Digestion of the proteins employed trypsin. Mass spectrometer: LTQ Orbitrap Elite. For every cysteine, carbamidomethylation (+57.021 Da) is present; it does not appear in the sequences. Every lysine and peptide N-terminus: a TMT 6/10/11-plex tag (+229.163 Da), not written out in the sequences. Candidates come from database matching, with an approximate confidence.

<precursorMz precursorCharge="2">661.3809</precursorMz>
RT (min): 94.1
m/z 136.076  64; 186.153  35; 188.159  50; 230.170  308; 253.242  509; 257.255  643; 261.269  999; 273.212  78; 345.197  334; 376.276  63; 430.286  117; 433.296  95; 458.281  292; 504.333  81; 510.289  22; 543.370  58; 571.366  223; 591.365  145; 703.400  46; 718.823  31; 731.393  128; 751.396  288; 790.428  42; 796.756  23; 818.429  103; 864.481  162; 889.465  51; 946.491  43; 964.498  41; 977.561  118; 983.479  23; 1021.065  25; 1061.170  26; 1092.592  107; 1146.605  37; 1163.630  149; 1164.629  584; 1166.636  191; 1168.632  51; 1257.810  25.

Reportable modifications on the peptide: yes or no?
No modification to report.

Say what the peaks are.
376.276 [y1], 433.296 [y2], 504.333 [y3], 591.365 [y4], 751.396 [y5], 864.481 [y6], 977.561 [y7], 345.197 [b1], 458.281 [b2], 571.366 [b3], 731.393 [b4], 818.429 [b5], 889.465 [b6], 946.491 [b7], 430.286 [a2], 543.370 [a3], 703.400 [a4], 790.428 [a5], 230.170 [tag ion]

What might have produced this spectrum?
{"DLICSAGK": "99%"}